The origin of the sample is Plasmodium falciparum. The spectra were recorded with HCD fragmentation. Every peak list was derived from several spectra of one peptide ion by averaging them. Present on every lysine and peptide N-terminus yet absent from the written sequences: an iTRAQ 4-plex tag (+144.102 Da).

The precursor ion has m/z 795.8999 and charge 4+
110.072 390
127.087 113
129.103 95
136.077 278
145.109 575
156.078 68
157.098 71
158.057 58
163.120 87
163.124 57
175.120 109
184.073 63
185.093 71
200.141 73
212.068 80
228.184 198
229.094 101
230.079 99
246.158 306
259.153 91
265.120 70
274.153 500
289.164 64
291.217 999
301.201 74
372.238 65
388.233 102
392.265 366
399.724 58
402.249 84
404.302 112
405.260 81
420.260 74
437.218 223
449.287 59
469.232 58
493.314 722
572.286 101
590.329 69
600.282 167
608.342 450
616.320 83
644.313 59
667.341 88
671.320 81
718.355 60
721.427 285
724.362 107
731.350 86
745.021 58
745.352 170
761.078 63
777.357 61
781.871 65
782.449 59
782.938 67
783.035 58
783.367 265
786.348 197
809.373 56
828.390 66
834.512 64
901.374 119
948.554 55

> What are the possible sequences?
1. EYYADDKNTNDKNNDNIIDTTK: 0.99

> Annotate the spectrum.
291.217 y1
493.314 y3
145.109 whole tag
274.153 b1
608.342 y4
392.265 y2
246.158 a1
721.427 y5
136.077 immonium Y
437.218 b2
786.348 b5
600.282 b3
901.374 b6
388.233 internal-DK
229.094 internal-NN
572.286 a3
230.079 internal-ND
616.320 internal-NDKN
671.320 b4
590.329 y4-H2O
834.512 y6
644.313 b8²⁺
745.021 b15³⁺
783.035 b16³⁺
809.373 b11²⁺
948.554 y7